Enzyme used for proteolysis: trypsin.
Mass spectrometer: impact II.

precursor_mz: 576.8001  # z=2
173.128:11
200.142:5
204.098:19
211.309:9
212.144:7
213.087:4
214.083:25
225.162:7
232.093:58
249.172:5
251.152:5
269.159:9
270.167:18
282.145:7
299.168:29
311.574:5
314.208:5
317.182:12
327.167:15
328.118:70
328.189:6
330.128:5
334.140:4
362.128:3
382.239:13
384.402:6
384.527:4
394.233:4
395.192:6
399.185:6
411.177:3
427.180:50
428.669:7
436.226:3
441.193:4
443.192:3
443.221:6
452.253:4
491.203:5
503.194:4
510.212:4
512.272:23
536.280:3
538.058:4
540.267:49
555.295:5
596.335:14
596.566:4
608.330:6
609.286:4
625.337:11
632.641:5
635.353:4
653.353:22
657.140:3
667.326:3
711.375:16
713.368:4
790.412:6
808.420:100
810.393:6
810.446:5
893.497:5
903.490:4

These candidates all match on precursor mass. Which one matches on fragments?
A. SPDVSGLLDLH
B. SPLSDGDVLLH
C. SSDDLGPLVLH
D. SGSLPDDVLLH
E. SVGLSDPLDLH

Candidate D. The number of matched b and y ions is 2 for A, 4 for B, 1 for C, 6 for D and 1 for E.

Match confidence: very strong
Matched peaks: 269.159 [y2+] | 382.239 [y3+] | 596.335 [y5+] | 711.375 [y6+] | 808.420 [y7+] | 232.093 [b3+] | 251.152 [y2-H2O+] | 790.412 [y7-H2O+] | 903.490 [y8-H2O+] | 452.253 [y8-H2O++] | 214.083 [b3-H2O+] | 327.167 [b4-H2O+] | 204.098 [a3+] | 328.189 [internal-DVL] | 330.128 [internal-DDV] | 427.180 [internal-PDDV] | 441.193 [internal-LPDD] | 540.267 [internal-PDDVL] | 653.353 [internal-PDDVLL]